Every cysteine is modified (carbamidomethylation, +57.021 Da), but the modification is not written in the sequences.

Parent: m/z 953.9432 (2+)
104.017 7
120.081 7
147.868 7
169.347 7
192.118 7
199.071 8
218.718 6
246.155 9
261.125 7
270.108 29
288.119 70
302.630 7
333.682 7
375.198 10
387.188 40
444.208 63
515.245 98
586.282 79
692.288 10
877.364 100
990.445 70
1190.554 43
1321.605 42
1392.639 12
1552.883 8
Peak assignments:
199.071,b_2-18
246.155,y_2
270.108,b_3-18
288.119,b_3
375.198,y_3
387.188,b_4
444.208,b_5
515.245,b_6
586.282,b_7
692.288,y_6
877.364,y_8
990.445,y_9
1190.554,y_11
1321.605,y_12
1392.639,y_13
Best hit: [Acetyl]-SSAVGAAMSLIGQDSDEAR (confident, 99%)
Molecular formula: C76H127N23O32S | Mass error: -1.0 ppm | Share of listed intensity explained: 91% | Cleavages seen: 11 of 18 | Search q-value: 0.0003 | From protein: Translation initiation factor eIF2B subunit delta (Tb11.1400, Q4FKA6) | Protein positions: 2-20 | Observed mass: 1905.872 Da | Order not shown by the fragments: S1-A3, S9-L10, G12-Q13, D14-D16, A18-R19

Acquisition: Taxon: Trypanosoma brucei. Cleavage enzyme: trypsin. The experiment used Q Exactive as its mass spectrometer. Multiply charged fragments may be listed at their singly charged m/z, since the data were charge-deconvoluted.